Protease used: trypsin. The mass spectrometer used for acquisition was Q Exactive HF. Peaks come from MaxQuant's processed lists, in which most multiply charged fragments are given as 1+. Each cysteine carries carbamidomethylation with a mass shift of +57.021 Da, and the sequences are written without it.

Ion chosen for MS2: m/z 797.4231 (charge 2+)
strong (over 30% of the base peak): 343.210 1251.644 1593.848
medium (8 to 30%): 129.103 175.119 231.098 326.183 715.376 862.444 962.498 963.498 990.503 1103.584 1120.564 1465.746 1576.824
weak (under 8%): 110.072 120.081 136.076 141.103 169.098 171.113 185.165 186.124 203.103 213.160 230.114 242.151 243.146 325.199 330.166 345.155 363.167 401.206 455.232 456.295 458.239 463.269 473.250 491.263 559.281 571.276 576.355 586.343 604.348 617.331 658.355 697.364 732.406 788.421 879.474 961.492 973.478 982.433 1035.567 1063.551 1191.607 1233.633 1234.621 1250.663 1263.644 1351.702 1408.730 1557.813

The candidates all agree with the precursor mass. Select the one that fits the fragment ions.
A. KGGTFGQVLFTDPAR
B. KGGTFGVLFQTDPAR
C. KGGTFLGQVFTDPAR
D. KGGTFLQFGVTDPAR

D
The matched b and y ions number 14 for A, 14 for B, 16 for C and 21 for D.

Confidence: 0.99
Annotated peaks: F immonium = 120.081, b2-NH3 = 169.098, y1 = 175.119, b2 = 186.124, internal LQ = 242.151, b3 = 243.146, y3-H2O = 325.199, b4-H2O = 326.183, y3 = 343.210, internal GGTF = 363.167, y4 = 458.239, a5 = 463.269, b5-H2O = 473.250, b5 = 491.263, y5 = 559.281, a6 = 576.355, b6-H2O = 586.343, b6 = 604.348, y6 = 658.355, y7-H2O = 697.364, y7 = 715.376, b7 = 732.406, precursor-H2O^2 = 788.421, y8 = 862.444, b8 = 879.474, y9-NH3 = 973.478, y9 = 990.503, b10 = 1035.567, y10 = 1103.584, b12-H2O = 1233.633, b12-NH3 = 1234.621, y11 = 1250.663, b12 = 1251.644, y12 = 1351.702, y13 = 1408.730, y14 = 1465.746, precursor = 1593.848